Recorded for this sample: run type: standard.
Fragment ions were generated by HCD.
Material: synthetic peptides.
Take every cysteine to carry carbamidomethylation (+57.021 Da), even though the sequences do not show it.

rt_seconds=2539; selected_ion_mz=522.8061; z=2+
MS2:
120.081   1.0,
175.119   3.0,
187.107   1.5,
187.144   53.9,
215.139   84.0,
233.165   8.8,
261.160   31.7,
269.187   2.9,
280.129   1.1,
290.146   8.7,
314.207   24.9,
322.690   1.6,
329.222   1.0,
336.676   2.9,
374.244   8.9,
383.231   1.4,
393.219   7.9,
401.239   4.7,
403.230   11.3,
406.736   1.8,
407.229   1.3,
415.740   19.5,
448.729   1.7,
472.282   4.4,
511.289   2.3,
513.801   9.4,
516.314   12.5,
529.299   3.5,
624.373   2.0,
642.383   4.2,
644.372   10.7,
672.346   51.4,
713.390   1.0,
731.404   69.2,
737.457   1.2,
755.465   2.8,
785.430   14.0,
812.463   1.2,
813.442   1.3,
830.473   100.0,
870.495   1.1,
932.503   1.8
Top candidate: TLVSQILDR
Match confidence: confident
Mods: none
Theoretical neutral mass: 1043.5975 Da
Backbone bonds with an ion: 8 of 8
Observed mass: 1043.598 Da
Residues the ladder does not order: none
Fragment assignments:
175.12 y1
187.11 int VS
187.14 a2
215.14 b2
290.15 y2
314.21 b3
322.69 y5++
383.23 b4-H2O
401.24 b4
403.23 y3
406.74 y7-H2O++
407.23 y7-NH3++
415.74 y7++
472.28 y8++
511.29 b5-H2O
513.80 p-H2O++
516.31 y4
529.30 b5
624.37 b6-H2O
642.38 b6
644.37 y5
713.39 y6-H2O
731.40 y6
737.46 b7-H2O
755.47 b7
812.46 y7-H2O
813.44 y7-NH3
830.47 y7
870.50 b8